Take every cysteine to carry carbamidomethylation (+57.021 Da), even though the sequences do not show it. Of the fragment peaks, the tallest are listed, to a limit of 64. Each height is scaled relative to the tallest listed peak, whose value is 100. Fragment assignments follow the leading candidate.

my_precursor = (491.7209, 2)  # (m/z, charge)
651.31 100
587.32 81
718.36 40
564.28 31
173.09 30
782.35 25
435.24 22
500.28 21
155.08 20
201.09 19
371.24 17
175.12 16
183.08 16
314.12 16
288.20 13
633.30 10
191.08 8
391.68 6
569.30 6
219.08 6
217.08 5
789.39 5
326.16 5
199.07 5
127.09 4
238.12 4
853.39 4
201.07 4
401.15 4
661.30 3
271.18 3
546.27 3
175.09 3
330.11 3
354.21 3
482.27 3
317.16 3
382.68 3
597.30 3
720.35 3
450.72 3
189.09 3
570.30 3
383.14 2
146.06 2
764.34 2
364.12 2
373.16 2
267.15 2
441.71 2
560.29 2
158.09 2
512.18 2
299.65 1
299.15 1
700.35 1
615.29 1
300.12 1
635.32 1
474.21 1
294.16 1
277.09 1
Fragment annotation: y1 +R = 175.12; y2 +L = 288.20; y3 +M(ox) = 435.24; y4 +E = 564.28; y5 +S = 651.31; y5++ = 326.16; y6 +M = 782.35; y6++ = 391.68; y7 +A = 853.39; b2 +EA = 201.09; y1-NH3 = 158.09; y2-NH3 = 271.18; y3-CH4SO = 371.24; y4-CH4SO = 500.28; y4-H2O = 546.27; y5-CH4SO = 587.32; y5-H2O = 633.30; y5-CH4SO++ = 294.16; y5-H2O++ = 317.16; y6-CH4SO = 718.36; y6-H2O = 764.34; y6-H2O++ = 382.68; y7-CH4SO = 789.39; b2-H2O = 183.08; b3-H2O = 314.12; b4-H2O = 401.15; a2 = 173.09; SE-CO internal = 189.09; MS-CO internal = 191.08; SE-H2O internal = 199.07; MS-H2O internal = 201.07; SE internal = 217.08; MS internal = 219.08; EM(ox) internal = 277.09; SEM(ox) internal = 364.12
Top hit: EAMSEM(ox)LR (99%)
Formula: C38H67N11O15S2 | Calculated monoisotopic mass: 981.4260 Da | Matched intensity: 86% | Cleavages seen: 7 of 7 | Neutral mass: 981.427 Da | Residues the ladder does not order: none

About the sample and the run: Taxonomy: Homo sapiens. Cleavage enzyme: trypsin. Spectra were acquired by HCD fragmentation.